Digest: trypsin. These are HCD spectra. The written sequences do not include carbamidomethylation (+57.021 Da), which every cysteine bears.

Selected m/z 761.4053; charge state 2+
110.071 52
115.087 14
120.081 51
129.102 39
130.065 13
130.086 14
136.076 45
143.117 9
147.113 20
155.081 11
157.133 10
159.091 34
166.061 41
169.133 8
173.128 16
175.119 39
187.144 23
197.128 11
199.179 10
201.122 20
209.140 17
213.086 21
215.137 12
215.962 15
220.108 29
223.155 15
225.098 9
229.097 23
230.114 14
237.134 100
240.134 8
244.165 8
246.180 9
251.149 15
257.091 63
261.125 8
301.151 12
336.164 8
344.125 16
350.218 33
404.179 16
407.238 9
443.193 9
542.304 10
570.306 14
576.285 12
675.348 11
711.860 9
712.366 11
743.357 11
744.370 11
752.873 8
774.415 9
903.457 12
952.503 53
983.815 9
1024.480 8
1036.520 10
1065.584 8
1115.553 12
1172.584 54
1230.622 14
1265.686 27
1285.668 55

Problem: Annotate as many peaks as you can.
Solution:
175.119 → y1 +R
952.503 → y7
1115.553 → y8 +Y
1172.584 → y9 +G
1285.668 → y10 +L
711.860 → y11^2 +H
237.134 → b2 +VH
350.218 → b3 +L
407.238 → b4 +G
570.306 → b5 +Y
209.140 → a2
542.304 → a5
173.128 → internal VT-CO
201.122 → internal VT
223.155 → internal HL-CO
251.149 → internal HL
110.071 → imm. H
120.081 → imm. F
136.076 → imm. Y
159.091 → imm. W
712.366 → y11^2+i

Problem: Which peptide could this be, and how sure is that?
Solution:
#1 VHLGYPWFFVTR, probability 99%